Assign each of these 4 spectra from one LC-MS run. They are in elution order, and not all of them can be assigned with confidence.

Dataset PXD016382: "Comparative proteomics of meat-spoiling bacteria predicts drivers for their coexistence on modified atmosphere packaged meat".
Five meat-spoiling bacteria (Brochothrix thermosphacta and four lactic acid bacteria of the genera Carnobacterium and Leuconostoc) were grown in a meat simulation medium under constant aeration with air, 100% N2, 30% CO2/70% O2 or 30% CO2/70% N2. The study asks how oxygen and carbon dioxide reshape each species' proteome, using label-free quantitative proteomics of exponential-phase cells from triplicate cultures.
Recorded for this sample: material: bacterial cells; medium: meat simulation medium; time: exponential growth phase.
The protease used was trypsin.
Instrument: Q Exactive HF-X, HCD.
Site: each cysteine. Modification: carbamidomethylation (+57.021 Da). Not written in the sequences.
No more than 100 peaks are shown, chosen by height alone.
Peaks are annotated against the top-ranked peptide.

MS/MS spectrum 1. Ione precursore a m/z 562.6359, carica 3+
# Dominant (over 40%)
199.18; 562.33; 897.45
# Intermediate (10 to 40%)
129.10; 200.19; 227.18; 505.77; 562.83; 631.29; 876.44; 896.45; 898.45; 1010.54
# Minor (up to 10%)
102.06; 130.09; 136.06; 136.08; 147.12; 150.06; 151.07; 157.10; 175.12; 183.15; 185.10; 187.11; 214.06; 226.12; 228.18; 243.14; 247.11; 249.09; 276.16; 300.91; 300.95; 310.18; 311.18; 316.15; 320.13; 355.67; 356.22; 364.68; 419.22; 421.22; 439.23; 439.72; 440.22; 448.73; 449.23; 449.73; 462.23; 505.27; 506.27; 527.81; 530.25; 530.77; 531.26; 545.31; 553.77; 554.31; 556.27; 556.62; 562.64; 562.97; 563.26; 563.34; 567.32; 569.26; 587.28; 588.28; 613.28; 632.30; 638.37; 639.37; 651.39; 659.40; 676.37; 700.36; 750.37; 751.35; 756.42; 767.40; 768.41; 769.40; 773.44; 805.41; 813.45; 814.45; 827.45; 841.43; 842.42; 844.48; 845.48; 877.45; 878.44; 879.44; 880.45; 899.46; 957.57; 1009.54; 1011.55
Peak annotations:
* 631.29 = b6
* 129.10 = y1-H2O
* 844.48 = y7
* 147.12 = y1
* 773.44 = y6
* 530.25 = b5
* 130.09 = y1-NH3
* 613.28 = b6-H2O
* 136.08 = b2 2+
* 845.48 = y7 isotope
* 364.68 = b7 2+
* 102.06 = imm. E
* 841.43 = b8
* 316.15 = b6 2+
* 527.81 = y9 2+
* 556.62 = precursor-NH3 3+
* 827.45 = y7-NH3
* 957.57 = y8
* 756.42 = y6-NH3
* 355.67 = b7-H2O 2+
* 659.40 = y5
* 421.22 = b8 2+
Best hit: RNGSDTPLANENIRK isolated at M+1
Match probability: 90%
Other candidates: n/a

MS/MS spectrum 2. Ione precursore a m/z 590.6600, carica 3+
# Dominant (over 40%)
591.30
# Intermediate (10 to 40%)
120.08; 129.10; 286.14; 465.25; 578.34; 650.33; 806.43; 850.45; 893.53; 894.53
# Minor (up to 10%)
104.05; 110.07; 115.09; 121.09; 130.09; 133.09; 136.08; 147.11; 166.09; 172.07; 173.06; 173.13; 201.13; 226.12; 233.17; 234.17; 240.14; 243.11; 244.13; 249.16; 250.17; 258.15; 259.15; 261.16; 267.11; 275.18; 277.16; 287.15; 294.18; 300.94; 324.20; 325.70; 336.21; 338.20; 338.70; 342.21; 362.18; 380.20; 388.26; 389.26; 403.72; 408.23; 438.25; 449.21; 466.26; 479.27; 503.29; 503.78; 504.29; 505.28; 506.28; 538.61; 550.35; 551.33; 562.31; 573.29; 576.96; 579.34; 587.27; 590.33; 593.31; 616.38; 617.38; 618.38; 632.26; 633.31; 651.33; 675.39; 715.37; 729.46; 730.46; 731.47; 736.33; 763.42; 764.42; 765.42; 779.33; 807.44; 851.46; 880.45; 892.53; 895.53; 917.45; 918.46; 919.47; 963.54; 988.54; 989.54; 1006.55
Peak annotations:
* 650.33 = y6
* 578.34 = b5
* 120.08 = imm. F
* 129.10 = y1-H2O
* 850.45 = y8
* 465.25 = b4
* 806.43 = b7
* 173.13 = internal LS-CO
* 258.15 = internal SLG
* 261.16 = y2
* 651.33 = y6 isotope
* 763.42 = y7
* 338.20 = b6 2+
* 579.34 = b5 isotope
* 851.46 = y8 isotope
* 590.33 = precursor 3+
* 807.44 = b7 isotope
* 408.23 = y3
* 479.27 = y4
* 201.13 = internal LS
* 147.11 = y1
* 243.11 = internal GNA
* 403.72 = b7 2+
* 988.54 = b9-H2O
* 336.21 = b3
* 240.14 = y4 2+
* 244.13 = y2-NH3
* 593.31 = y5
* 675.39 = b6
* 380.20 = internal HEI
* 764.42 = y7 isotope
* 110.07 = imm. H
* 338.70 = b6 2+ isotope
* 466.26 = b4 isotope
* 550.35 = a5
* 267.11 = internal HE
* 1006.55 = b9
* 989.54 = b9-H2O isotope
* 121.09 = imm. F isotope
* 765.42 = y7 2nd isotope
* 963.54 = y9
* 633.31 = y6-NH3
* 259.15 = internal SLG isotope
* 130.09 = y1-NH3
* 362.18 = internal HEI-H2O
* 104.05 = imm. M
* 172.07 = internal GN
Best hit: VVHEIPMLSLGNAFNK isolated at M+1
Match probability: 99%
Other candidates: n/a
Protein: DNA ligase (ligA, A0A7Z8D0D8)

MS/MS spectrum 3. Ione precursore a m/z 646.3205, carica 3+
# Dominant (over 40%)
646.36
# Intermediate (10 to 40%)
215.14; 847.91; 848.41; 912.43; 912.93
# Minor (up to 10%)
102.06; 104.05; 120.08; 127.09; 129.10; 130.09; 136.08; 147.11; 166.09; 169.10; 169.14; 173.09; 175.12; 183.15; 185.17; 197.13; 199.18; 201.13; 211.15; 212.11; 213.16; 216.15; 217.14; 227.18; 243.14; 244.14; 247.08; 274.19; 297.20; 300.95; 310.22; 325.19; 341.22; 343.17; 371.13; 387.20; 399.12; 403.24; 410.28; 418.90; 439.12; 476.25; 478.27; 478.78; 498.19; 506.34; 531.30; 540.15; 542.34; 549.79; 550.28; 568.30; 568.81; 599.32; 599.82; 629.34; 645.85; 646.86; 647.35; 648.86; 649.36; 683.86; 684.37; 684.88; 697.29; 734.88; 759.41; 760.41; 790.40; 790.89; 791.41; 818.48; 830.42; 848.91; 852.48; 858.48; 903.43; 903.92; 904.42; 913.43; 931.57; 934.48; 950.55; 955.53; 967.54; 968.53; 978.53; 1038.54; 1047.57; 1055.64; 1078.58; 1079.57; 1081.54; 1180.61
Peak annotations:
* 847.91 = y14 2+
* 848.41 = y14 2+ isotope
* 215.14 = a2
* 912.43 = y15 2+
* 912.93 = y15 2+ isotope
* 175.12 = y1
* 243.14 = b2
* 684.37 = y11 2+
* 599.32 = y9 2+
* 848.91 = y14 2+ 2nd isotope
* 913.43 = y15 2+ 2nd isotope
* 790.40 = y13 2+
* 903.92 = y15-H2O 2+ isotope
* 903.43 = y15-H2O 2+
* 648.86 = y10 2+
* 599.82 = y9 2+ isotope
* 399.12 = internal DN[Ammonia-loss]DA
* 684.88 = y11 2+ isotope
* 790.89 = y13 2+ isotope
* 120.08 = imm. F
* 549.79 = y8 2+
* 387.20 = y3
* 102.06 = imm. E
* 649.36 = y10 2+ isotope
* 1081.54 = y8-NH3
* 904.42 = y15-H2O 2+ 2nd isotope
* 216.15 = a2 isotope
* 1180.61 = y9-NH3
* 550.28 = y8 2+ isotope
* 934.48 = y7-NH3
* 476.25 = y7 2+
* 244.14 = b2 isotope
Best hit: IEDN[Ammonia-loss]DAVVFFNFRPDR
Match probability: 75%
Other candidates: n/a

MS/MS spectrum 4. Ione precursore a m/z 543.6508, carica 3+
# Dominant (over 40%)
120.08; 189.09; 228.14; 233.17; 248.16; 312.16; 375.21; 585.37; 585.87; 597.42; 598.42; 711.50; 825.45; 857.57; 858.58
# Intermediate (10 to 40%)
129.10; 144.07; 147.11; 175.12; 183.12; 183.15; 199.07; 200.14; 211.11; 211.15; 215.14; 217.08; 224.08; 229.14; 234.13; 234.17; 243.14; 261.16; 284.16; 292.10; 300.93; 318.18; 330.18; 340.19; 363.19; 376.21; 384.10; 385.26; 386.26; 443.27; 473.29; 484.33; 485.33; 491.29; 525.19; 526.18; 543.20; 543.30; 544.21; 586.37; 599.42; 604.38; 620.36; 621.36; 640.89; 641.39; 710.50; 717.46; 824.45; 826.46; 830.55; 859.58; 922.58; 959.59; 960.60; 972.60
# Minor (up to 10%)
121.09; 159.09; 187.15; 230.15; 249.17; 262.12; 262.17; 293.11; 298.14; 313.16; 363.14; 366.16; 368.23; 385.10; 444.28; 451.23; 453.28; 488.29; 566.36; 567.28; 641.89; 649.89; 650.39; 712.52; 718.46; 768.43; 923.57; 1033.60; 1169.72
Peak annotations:
* 585.37 = y10 2+
* 248.16 = y2
* 189.09 = a2
* 585.87 = y10 2+ isotope
* 312.16 = b3-H2O
* 217.08 = b2
* 959.59 = y8
* 640.89 = y11-H2O 2+
* 586.37 = y10 2+ 2nd isotope
* 340.19 = internal LEP
* 717.46 = y6
* 641.39 = y11-H2O 2+ isotope
* 604.38 = y5
* 199.07 = b2-H2O
* 830.55 = y7
* 147.11 = y1
* 129.10 = y1-H2O
* 491.29 = y4
* 960.60 = y8 isotope
* 363.19 = y3
* 650.39 = y11 2+ isotope
* 453.28 = internal LEPI
* 249.17 = y2 isotope
* 566.36 = internal PIELL
* 1169.72 = y10
* 649.89 = y11 2+
* 641.89 = y11-H2O 2+ 2nd isotope
* 313.16 = b3-H2O isotope
* 230.15 = y2-H2O
Best hit: DTLEPIELLIKDTK isolated at M+1
Match probability: 99%
Other candidates: n/a
Protein: Dihydroorotase (pyrC, A0AAW8RA82)